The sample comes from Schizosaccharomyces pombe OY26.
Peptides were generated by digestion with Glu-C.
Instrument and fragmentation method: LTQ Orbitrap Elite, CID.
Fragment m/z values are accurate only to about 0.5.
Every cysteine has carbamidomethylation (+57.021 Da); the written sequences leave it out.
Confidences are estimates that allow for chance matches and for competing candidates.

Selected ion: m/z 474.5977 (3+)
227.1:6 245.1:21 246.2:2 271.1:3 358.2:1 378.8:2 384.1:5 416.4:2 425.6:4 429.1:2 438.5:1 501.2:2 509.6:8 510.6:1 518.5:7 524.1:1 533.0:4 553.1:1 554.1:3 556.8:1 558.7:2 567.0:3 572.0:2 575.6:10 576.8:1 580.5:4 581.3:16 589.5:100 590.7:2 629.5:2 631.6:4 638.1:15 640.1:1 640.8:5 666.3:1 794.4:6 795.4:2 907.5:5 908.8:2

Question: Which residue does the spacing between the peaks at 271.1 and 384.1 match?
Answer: Spacing 113.0 -> leucine or isoleucine (L/I), residue mass 113.1.

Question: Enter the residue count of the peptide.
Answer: Number of residues: 12.

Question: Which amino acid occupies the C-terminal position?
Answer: Glutamate, written E.

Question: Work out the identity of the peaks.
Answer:
y2: 245.1
b3: 271.1
b4: 384.1
b9(2+): 533.0
b10(2+): 589.5
b11(2+): 638.1
y2-18: 227.1
b10-18(2+): 580.5
b10-17(2+): 581.3

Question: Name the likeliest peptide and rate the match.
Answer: AAQLKKNYFLPE [very high]

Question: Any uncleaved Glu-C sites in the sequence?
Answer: Zero missed sites.

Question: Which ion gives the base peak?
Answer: You are looking at b10(2+) at m/z 589.5, which corresponds to the first 10 residues (AAQLKKNYFL), charge 2+.